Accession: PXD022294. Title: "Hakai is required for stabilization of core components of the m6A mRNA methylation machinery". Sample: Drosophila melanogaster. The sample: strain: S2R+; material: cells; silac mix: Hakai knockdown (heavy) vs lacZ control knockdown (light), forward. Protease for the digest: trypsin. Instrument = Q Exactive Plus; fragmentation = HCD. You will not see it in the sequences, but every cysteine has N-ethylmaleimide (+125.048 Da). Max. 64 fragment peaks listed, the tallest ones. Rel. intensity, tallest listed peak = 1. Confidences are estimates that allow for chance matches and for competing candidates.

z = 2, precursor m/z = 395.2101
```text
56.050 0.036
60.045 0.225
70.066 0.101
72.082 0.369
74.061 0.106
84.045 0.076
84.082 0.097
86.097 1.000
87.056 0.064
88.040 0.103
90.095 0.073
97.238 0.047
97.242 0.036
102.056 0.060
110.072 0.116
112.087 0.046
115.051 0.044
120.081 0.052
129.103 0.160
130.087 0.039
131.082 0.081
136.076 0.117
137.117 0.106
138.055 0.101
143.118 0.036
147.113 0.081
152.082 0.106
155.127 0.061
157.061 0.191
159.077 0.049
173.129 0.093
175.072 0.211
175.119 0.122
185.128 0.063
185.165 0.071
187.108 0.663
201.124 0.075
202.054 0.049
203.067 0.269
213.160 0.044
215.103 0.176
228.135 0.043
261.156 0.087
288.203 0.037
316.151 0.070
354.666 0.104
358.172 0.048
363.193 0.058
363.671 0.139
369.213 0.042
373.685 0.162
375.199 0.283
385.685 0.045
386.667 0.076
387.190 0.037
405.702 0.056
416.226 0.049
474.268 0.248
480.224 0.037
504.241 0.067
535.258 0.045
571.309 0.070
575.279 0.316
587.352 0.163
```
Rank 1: SDLVNNK, confident, 99%
Elemental formula: C32H56N10O13
Calculated monoisotopic mass: 788.4028 Da
Intensity explained: 45%
Backbone bonds with an ion: 5 of 6
Residues whose order the peaks leave open: S1-D2
Ions assigned: 60.05 is a1 | 72.08 is Imm-V | 84.08 is Imm-K-NH3 | 86.10 is Imm-L/I | 87.06 is Imm-N | 88.04 is Imm-D | 129.10 is y1-H2O | 130.09 is y1-NH3 | 147.11 is y1 | 175.07 is a2 | 203.07 is b2 | 261.16 is y2 | 316.15 is b3 | 358.17 is y3-NH3 | 375.20 is y3 | 474.27 is y4 | 587.35 is y5